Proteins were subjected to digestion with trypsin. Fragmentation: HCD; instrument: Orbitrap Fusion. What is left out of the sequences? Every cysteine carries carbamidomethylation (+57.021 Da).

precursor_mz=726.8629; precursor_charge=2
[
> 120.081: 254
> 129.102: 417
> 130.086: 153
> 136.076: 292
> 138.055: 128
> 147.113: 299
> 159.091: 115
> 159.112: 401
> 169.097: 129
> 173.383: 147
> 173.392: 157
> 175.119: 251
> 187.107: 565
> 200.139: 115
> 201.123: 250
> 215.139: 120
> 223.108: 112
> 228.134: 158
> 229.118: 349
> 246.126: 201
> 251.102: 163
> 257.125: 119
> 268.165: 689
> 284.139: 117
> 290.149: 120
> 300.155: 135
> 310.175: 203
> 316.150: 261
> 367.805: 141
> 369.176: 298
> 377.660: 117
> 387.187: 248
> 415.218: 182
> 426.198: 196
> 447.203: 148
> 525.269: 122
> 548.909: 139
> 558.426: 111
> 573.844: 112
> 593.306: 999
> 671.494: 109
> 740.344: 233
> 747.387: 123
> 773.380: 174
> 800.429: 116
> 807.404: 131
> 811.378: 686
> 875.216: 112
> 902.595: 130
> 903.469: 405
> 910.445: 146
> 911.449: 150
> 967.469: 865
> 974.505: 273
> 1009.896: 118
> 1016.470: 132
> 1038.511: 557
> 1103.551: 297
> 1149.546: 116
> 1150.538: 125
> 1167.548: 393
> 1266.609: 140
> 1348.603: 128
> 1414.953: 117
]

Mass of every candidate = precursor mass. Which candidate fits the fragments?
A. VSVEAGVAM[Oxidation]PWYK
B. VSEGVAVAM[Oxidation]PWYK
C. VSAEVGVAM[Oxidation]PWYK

A, i.e. VSVEAGVAM[Oxidation]PWYK.

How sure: 99%
Assigned peaks: 129.102 [y1-H2O], 130.086 [y1-NH3], 136.076 [imm. Y], 147.113 [y1], 159.091 [imm. W], 159.112 [a2], 169.097 [b2-H2O], 187.107 [b2], 201.123 [int VE-CO], 228.134 [int AGV], 229.118 [int VE], 268.165 [b3-H2O], 284.139 [int PW], 300.155 [int VEA], 310.175 [y2], 316.150 [int SVE], 387.187 [int SVEA], 415.218 [b4], 447.203 [int PWY], 525.269 [b6-H2O], 593.306 [y4], 740.344 [y5], 811.378 [y6], 903.469 [y8-CH4SO], 910.445 [y7], 911.449 [y7 13C], 967.469 [y8], 974.505 [y9-CH4SO], 1038.511 [y9], 1103.551 [y10-CH4SO], 1149.546 [y10-H2O], 1167.548 [y10], 1266.609 [y11]